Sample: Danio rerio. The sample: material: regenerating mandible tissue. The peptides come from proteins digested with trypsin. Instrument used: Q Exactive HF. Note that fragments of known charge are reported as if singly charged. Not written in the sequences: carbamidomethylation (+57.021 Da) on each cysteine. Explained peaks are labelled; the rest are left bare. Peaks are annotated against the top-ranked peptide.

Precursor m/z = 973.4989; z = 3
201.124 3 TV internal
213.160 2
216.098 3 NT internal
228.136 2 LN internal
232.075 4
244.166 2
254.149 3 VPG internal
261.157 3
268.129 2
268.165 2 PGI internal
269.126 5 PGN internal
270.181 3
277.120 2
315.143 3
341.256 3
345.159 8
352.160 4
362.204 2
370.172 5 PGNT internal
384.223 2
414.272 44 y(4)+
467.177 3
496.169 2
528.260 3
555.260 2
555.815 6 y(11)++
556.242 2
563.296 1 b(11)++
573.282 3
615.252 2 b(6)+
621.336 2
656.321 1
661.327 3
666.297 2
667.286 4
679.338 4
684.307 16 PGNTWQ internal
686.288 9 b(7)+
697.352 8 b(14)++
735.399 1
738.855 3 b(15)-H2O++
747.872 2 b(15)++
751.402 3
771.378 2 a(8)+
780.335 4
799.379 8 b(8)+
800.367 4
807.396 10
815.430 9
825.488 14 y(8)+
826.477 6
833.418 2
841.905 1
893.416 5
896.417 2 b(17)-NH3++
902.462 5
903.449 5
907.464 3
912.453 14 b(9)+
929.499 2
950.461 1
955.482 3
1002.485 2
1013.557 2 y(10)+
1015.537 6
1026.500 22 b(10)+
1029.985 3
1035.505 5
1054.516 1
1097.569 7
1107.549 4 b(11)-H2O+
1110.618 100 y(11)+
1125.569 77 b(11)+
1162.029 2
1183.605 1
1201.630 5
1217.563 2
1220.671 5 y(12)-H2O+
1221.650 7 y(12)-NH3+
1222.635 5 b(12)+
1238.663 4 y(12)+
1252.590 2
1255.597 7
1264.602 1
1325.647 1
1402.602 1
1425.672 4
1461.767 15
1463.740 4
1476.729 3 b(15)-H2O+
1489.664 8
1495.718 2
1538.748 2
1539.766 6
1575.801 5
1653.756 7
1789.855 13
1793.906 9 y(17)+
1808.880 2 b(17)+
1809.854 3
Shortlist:
- AFGDSHALLNVPGNTWQPSTPNTVPGIK 99%
Mods: none
Formula: C131H200N36O40
Monoisotopic mass: 2917.4723 Da
Matched intensity: 61%
Taxon: Danio rerio
Measured neutral mass: 2917.475 Da